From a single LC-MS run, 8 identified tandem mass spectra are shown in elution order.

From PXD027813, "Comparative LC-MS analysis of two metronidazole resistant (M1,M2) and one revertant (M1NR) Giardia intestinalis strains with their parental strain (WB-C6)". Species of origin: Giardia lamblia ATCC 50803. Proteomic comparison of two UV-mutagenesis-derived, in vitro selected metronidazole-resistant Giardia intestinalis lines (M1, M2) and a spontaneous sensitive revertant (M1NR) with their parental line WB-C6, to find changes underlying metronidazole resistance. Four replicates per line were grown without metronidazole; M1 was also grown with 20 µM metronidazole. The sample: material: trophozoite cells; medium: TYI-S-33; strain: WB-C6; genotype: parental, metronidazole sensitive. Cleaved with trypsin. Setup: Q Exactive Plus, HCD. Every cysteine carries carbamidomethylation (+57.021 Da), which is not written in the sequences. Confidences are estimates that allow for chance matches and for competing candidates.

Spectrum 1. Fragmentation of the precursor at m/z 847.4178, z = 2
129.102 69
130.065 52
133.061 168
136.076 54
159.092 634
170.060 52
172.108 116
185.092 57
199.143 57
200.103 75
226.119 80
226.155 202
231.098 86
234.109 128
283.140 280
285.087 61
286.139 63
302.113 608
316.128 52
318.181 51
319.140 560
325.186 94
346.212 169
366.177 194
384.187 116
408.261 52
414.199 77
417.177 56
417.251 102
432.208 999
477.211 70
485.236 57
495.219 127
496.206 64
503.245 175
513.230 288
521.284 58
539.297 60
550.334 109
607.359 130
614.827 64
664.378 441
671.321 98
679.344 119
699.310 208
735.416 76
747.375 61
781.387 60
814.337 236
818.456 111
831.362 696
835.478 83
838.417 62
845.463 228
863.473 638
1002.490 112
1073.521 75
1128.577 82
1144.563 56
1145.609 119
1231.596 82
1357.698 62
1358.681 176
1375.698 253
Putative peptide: QAGGPKPQVPGQTEWN - probable
Backbone bonds with an ion: 6 of 15; Protein: CCT-theta (GL50803_0013500, A8BAU7); Observed mass: 1692.821 Da
Labelled peaks:
129.102 69 ?
130.065 52 ?
133.061 168 y1
136.076 54 ?
159.092 634 Imm-W
170.060 52 ?
172.108 116 a2
185.092 57 ?
199.143 57 ?
200.103 75 b2
226.119 80 PQ internal
226.155 202 PK internal
231.098 86 TE internal
234.109 128 ?
283.140 280 PGQ internal
285.087 61 ?
286.139 63 ?
302.113 608 y2-NH3
316.128 52 EW internal
318.181 51 ?
319.140 560 y2
325.186 94 PQV internal
346.212 169 ?
366.177 194 ?
384.187 116 PGQT internal
408.261 52 ?
414.199 77 ?
417.177 56 TEW internal
417.251 102 ?
432.208 999 ?
477.211 70 ?
485.236 57 ?
495.219 127 ?
496.206 64 ?
503.245 175 ?
513.230 288 PGQTE internal
521.284 58 b6-H2O
539.297 60 b6
550.334 109 PKPQV internal
607.359 130 ?
614.827 64 b13-H2O 2+
664.378 441 ?
671.321 98 ?
679.344 119 b14-H2O 2+
699.310 208 PGQTEW internal
735.416 76 ?
747.375 61 b8-NH3
781.387 60 b15 2+
814.337 236 y7-NH3
818.456 111 ?
831.362 696 y7
835.478 83 a9
838.417 62 prec-H2O 2+
845.463 228 b9-H2O
863.473 638 b9
1002.490 112 ?
1073.521 75 ?
1128.577 82 b12-NH3
1144.563 56 ?
1145.609 119 b12
1231.596 82 ?
1357.698 62 b14-H2O
1358.681 176 b14-NH3
1375.698 253 b14

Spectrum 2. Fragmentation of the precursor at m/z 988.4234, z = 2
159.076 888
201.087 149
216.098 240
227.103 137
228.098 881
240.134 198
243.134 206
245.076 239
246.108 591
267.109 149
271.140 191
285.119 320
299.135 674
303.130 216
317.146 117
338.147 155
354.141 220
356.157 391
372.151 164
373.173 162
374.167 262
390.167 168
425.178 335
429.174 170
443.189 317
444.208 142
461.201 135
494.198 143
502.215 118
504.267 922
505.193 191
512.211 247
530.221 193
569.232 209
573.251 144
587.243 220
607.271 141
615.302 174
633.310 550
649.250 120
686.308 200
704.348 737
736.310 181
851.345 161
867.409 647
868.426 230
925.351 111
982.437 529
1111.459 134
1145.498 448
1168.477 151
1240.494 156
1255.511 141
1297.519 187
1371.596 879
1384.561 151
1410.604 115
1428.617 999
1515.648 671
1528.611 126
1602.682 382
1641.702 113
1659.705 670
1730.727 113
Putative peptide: SASAGSSGPEYDYAEKDEL - secure
Backbone bonds with an ion: 13 of 18; Protein: Bip (GL50803_0017121, A0A644F4P9); Observed mass: 1974.832 Da
Labelled peaks:
159.076 888 b2
201.087 149 AE internal
216.098 240 SAG internal
227.103 137 PE internal
228.098 881 b3-H2O
240.134 198 ?
243.134 206 y2-H2O
245.076 239 DE internal
246.108 591 b3
267.109 149 ?
271.140 191 ?
285.119 320 ?
299.135 674 b4-H2O
303.130 216 SAGS internal
317.146 117 b4
338.147 155 ?
354.141 220 ?
356.157 391 b5-H2O
372.151 164 ?
373.173 162 EKD internal
374.167 262 b5
390.167 168 PEY internal
425.178 335 ?
429.174 170 ?
443.189 317 b6-H2O
444.208 142 AEKD internal
461.201 135 b6
494.198 143 ?
502.215 118 EKDE internal
504.267 922 y4
505.193 191 PEYD internal
512.211 247 ?
530.221 193 b7-H2O
569.232 209 ?
573.251 144 y9 2+
587.243 220 b8-H2O
607.271 141 ?
615.302 174 y5-H2O
633.310 550 y5
649.250 120 ?
686.308 200 y11 2+
704.348 737 y6
736.310 181 ?
851.345 161 ?
867.409 647 y7
868.426 230 ?
925.351 111 ?
982.437 529 y8
1111.459 134 ?
1145.498 448 y9
1168.477 151 ?
1240.494 156 ?
1255.511 141 ?
1297.519 187 ?
1371.596 879 y11
1384.561 151 ?
1410.604 115 y12-H2O
1428.617 999 y12
1515.648 671 y13
1528.611 126 ?
1602.682 382 y14
1641.702 113 y15-H2O
1659.705 670 y15
1730.727 113 y16

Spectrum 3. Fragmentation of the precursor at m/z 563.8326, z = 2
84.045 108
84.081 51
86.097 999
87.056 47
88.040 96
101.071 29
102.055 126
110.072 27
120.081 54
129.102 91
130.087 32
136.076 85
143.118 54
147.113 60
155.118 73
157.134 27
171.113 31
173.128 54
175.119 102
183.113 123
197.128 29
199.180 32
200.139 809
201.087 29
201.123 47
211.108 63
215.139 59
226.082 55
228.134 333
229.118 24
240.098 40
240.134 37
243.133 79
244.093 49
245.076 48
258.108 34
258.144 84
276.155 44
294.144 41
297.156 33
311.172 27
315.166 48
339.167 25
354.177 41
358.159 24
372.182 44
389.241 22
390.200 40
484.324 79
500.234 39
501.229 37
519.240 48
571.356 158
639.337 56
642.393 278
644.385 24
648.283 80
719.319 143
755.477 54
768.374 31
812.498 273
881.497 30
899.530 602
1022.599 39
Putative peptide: NLSGLASPVLR - secure
Backbone bonds with an ion: 7 of 10; Protein: Glucokinase (GL50803_008826, E2RU42); Observed mass: 1125.651 Da
Labelled peaks:
84.045 108 ?
84.081 51 ?
86.097 999 Imm-L/I
87.056 47 a1
88.040 96 ?
101.071 29 ?
102.055 126 ?
110.072 27 ?
120.081 54 ?
129.102 91 ?
130.087 32 ?
136.076 85 ?
143.118 54 GL-CO internal
147.113 60 ?
155.118 73 ?
157.134 27 ?
171.113 31 GL internal
173.128 54 LS-CO internal
175.119 102 y1
183.113 123 LS-H2O internal
197.128 29 PV internal
199.180 32 ?
200.139 809 a2
201.087 29 ?
201.123 47 LS internal
211.108 63 b2-NH3
215.139 59 ?
226.082 55 ?
228.134 333 b2
229.118 24 ?
240.098 40 ?
240.134 37 LSG-H2O internal
243.133 79 ?
244.093 49 ?
245.076 48 ?
258.108 34 ?
258.144 84 LSG internal
276.155 44 ?
294.144 41 ?
297.156 33 b3-H2O
311.172 27 ?
315.166 48 b3
339.167 25 ?
354.177 41 b4-H2O
358.159 24 ?
372.182 44 ?
389.241 22 ?
390.200 40 ?
484.324 79 y4
500.234 39 ?
501.229 37 ?
519.240 48 ?
571.356 158 y5
639.337 56 ?
642.393 278 y6
644.385 24 ?
648.283 80 ?
719.319 143 ?
755.477 54 y7
768.374 31 ?
812.498 273 y8
881.497 30 ?
899.530 602 y9
1022.599 39 ?

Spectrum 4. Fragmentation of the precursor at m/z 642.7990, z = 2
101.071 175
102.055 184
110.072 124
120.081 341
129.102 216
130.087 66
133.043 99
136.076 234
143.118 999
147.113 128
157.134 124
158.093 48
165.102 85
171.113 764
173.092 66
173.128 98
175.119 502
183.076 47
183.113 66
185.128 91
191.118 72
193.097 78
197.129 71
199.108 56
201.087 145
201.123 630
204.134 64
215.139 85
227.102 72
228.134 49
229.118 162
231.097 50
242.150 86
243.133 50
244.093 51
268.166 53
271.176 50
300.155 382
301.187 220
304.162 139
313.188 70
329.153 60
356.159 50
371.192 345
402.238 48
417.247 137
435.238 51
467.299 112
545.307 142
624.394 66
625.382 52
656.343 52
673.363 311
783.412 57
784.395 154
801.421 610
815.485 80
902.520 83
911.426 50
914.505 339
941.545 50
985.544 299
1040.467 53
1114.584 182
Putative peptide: FPEYTPDYPR - probable
Backbone bonds with an ion: 4 of 9; Protein: Clathrin heavy chain (GL50803_00102108, A8B515); Observed mass: 1283.583 Da
Labelled peaks:
101.071 175 ?
102.055 184 Imm-E
110.072 124 ?
120.081 341 Imm-F
129.102 216 ?
130.087 66 ?
133.043 99 ?
136.076 234 Imm-Y
143.118 999 ?
147.113 128 ?
157.134 124 ?
158.093 48 y1-NH3
165.102 85 ?
171.113 764 ?
173.092 66 ?
173.128 98 ?
175.119 502 y1
183.076 47 ?
183.113 66 ?
185.128 91 ?
191.118 72 ?
193.097 78 ?
197.129 71 ?
199.108 56 ?
201.087 145 ?
201.123 630 ?
204.134 64 ?
215.139 85 ?
227.102 72 ?
228.134 49 ?
229.118 162 ?
231.097 50 ?
242.150 86 ?
243.133 50 ?
244.093 51 ?
268.166 53 ?
271.176 50 ?
300.155 382 ?
301.187 220 ?
304.162 139 ?
313.188 70 ?
329.153 60 ?
356.159 50 b3-H2O
371.192 345 ?
402.238 48 ?
417.247 137 ?
435.238 51 y3
467.299 112 ?
545.307 142 ?
624.394 66 ?
625.382 52 ?
656.343 52 ?
673.363 311 ?
783.412 57 ?
784.395 154 ?
801.421 610 ?
815.485 80 ?
902.520 83 ?
911.426 50 y7
914.505 339 ?
941.545 50 ?
985.544 299 ?
1040.467 53 y8
1114.584 182 ?
Apparently also in the isolation window: GIEAIQQQLER (2+, m/z 642.85): b2 171.11, b3 300.16, y2 304.16, b4 371.19, y3 417.25, y4 545.31, y5 673.36, y6 801.42, y7 914.51, y8 985.54, y9 1114.58

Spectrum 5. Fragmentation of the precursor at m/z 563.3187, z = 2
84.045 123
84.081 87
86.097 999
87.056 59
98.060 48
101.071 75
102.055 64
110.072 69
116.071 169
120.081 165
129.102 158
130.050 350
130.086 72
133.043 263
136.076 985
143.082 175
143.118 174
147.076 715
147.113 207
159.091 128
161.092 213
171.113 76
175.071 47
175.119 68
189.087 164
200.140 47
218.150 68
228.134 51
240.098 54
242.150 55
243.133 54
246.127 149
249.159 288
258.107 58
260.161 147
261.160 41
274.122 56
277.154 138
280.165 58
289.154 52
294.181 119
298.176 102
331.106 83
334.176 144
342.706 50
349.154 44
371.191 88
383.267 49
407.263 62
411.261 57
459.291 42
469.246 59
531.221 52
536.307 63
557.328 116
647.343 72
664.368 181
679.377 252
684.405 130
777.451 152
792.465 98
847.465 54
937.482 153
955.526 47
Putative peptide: GLYLGYGAIAK - secure
Backbone bonds with an ion: 6 of 10; Protein: Alcohol dehydrogenase 3 (GL50803_003593, E2RTP3); Observed mass: 1124.623 Da
Labelled peaks:
84.045 123 ?
84.081 87 Imm-K-NH3
86.097 999 Imm-L/I
87.056 59 ?
98.060 48 ?
101.071 75 ?
102.055 64 ?
110.072 69 ?
116.071 169 ?
120.081 165 ?
129.102 158 y1-H2O
130.050 350 ?
130.086 72 y1-NH3
133.043 263 ?
136.076 985 Imm-Y
143.082 175 ?
143.118 174 a2
147.076 715 ?
147.113 207 y1
159.091 128 ?
161.092 213 ?
171.113 76 b2
175.071 47 ?
175.119 68 ?
189.087 164 ?
200.140 47 y2-H2O
218.150 68 y2
228.134 51 ?
240.098 54 ?
242.150 55 GAI internal
243.133 54 ?
246.127 149 ?
249.159 288 ?
258.107 58 ?
260.161 147 ?
261.160 41 ?
274.122 56 ?
277.154 138 ?
280.165 58 ?
289.154 52 ?
294.181 119 ?
298.176 102 ?
331.106 83 ?
334.176 144 b3
342.706 50 ?
349.154 44 ?
371.191 88 ?
383.267 49 ?
407.263 62 ?
411.261 57 ?
459.291 42 y5
469.246 59 ?
531.221 52 ?
536.307 63 ?
557.328 116 ?
647.343 72 ?
664.368 181 ?
679.377 252 y7
684.405 130 ?
777.451 152 ?
792.465 98 y8
847.465 54 ?
937.482 153 ?
955.526 47 y9

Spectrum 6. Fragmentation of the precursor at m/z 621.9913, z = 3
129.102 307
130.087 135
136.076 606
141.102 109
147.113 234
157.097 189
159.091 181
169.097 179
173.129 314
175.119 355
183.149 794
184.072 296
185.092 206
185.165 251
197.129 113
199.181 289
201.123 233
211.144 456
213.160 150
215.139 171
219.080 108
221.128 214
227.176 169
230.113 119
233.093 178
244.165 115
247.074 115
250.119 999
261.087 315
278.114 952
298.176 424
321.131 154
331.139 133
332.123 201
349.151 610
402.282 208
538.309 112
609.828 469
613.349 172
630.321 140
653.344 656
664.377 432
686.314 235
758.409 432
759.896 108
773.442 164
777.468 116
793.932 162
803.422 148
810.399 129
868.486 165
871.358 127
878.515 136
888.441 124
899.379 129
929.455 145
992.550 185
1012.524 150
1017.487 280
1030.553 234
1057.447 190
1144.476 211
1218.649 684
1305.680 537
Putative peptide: NYAPISPENTIFDVKR - secure
Backbone bonds with an ion: 10 of 15; Protein: Bip (GL50803_0017121, A0A644F4P9); Observed mass: 1862.952 Da
Labelled peaks:
129.102 307 ?
130.087 135 ?
136.076 606 Imm-Y
141.102 109 AP-CO internal
147.113 234 ?
157.097 189 SP-CO internal
159.091 181 ?
169.097 179 AP internal
173.129 314 IS-CO internal
175.119 355 y1
183.149 794 PI-CO internal
184.072 296 ?
185.092 206 SP internal
185.165 251 ?
197.129 113 TI-H2O internal
199.181 289 ?
201.123 233 IS internal
211.144 456 PI internal
213.160 150 ?
215.139 171 TI internal
219.080 108 ?
221.128 214 ?
227.176 169 ?
230.113 119 ?
233.093 178 ?
244.165 115 ?
247.074 115 ?
250.119 999 a2
261.087 315 b2-NH3
278.114 952 b2
298.176 424 PIS internal
321.131 154 ?
331.139 133 b3-H2O
332.123 201 b3-NH3
349.151 610 b3
402.282 208 y3
538.309 112 ?
609.828 469 y10 2+
613.349 172 ?
630.321 140 ?
653.344 656 y11 2+
664.377 432 y5
686.314 235 ?
758.409 432 y13 2+
759.896 108 ?
773.442 164 ?
777.468 116 y6
793.932 162 y14 2+
803.422 148 ?
810.399 129 ?
868.486 165 ?
871.358 127 ?
878.515 136 y7
888.441 124 ?
899.379 129 ?
929.455 145 ?
992.550 185 y8
1012.524 150 ?
1017.487 280 ?
1030.553 234 ?
1057.447 190 ?
1144.476 211 ?
1218.649 684 y10
1305.680 537 y11

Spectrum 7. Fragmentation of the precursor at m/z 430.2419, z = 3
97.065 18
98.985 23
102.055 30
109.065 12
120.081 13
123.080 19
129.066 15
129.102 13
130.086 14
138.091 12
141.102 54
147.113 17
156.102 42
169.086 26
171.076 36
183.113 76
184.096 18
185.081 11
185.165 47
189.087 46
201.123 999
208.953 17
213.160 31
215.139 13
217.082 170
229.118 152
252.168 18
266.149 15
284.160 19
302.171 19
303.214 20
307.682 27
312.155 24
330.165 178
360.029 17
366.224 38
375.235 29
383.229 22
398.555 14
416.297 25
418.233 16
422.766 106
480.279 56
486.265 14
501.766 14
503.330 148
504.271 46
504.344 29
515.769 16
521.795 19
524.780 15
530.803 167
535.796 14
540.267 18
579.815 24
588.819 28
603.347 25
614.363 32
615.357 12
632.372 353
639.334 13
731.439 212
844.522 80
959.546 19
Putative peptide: DLTDLVESLRK - secure
Backbone bonds with an ion: 9 of 10; Observed mass: 1287.704 Da
Labelled peaks:
97.065 18 ?
98.985 23 ?
102.055 30 Imm-E
109.065 12 ?
120.081 13 ?
123.080 19 ?
129.066 15 ?
129.102 13 y1-H2O
130.086 14 y1-NH3
138.091 12 ?
141.102 54 ?
147.113 17 y1
156.102 42 ?
169.086 26 ?
171.076 36 ?
183.113 76 ?
184.096 18 ?
185.081 11 ?
185.165 47 LV-CO internal
189.087 46 TD-CO internal
201.123 999 a2
208.953 17 ?
213.160 31 LV internal
215.139 13 LT internal
217.082 170 TD internal
229.118 152 b2
252.168 18 y4 2+
266.149 15 ?
284.160 19 ?
302.171 19 a3
303.214 20 y2
307.682 27 y5-H2O 2+
312.155 24 b3-H2O
330.165 178 b3
360.029 17 ?
366.224 38 y6 2+
375.235 29 ?
383.229 22 ?
398.555 14 ?
416.297 25 y3
418.233 16 ?
422.766 106 y7 2+
480.279 56 y8 2+
486.265 14 ESLR internal
501.766 14 ?
503.330 148 y4
504.271 46 ?
504.344 29 ?
515.769 16 ?
521.795 19 y9-H2O 2+
524.780 15 ?
530.803 167 y9 2+
535.796 14 ?
540.267 18 b5-H2O
579.815 24 ?
588.819 28 ?
603.347 25 ?
614.363 32 y5-H2O
615.357 12 ?
632.372 353 y5
639.334 13 b6-H2O
731.439 212 y6
844.522 80 y7
959.546 19 y8

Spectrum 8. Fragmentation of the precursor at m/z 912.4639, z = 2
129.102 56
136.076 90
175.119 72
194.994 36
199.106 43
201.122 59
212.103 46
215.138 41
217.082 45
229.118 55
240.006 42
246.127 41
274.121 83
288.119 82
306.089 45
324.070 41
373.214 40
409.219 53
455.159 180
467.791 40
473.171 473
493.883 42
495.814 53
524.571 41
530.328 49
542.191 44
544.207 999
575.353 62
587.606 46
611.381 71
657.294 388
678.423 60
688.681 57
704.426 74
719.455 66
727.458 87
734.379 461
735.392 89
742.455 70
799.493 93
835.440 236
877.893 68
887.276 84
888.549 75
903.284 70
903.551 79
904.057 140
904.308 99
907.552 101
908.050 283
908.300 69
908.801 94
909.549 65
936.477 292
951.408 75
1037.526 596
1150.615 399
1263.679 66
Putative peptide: CLTDALLTTTPEVYAR - secure
Backbone bonds with an ion: 9 of 15; Protein: Alpha-7.1 giardin (GL50803_00103373, E2RTP6); Observed mass: 1822.913 Da
Labelled peaks:
129.102 56 ?
136.076 90 Imm-Y
175.119 72 y1
194.994 36 ?
199.106 43 ?
201.122 59 ?
212.103 46 ?
215.138 41 ?
217.082 45 ?
229.118 55 ?
240.006 42 ?
246.127 41 a2
274.121 83 b2
288.119 82 TDA internal
306.089 45 ?
324.070 41 ?
373.214 40 ?
409.219 53 y3
455.159 180 ?
467.791 40 ?
473.171 473 ?
493.883 42 ?
495.814 53 ?
524.571 41 ?
530.328 49 ?
542.191 44 ?
544.207 999 ?
575.353 62 ?
587.606 46 ?
611.381 71 ?
657.294 388 ?
678.423 60 ?
688.681 57 ?
704.426 74 ?
719.455 66 ?
727.458 87 ?
734.379 461 y6
735.392 89 ?
742.455 70 ?
799.493 93 ?
835.440 236 y7
877.893 68 ?
887.276 84 ?
888.549 75 ?
903.284 70 ?
903.551 79 ?
904.057 140 ?
904.308 99 ?
907.552 101 ?
908.050 283 ?
908.300 69 ?
908.801 94 ?
909.549 65 ?
936.477 292 y8
951.408 75 ?
1037.526 596 y9
1150.615 399 y10
1263.679 66 y11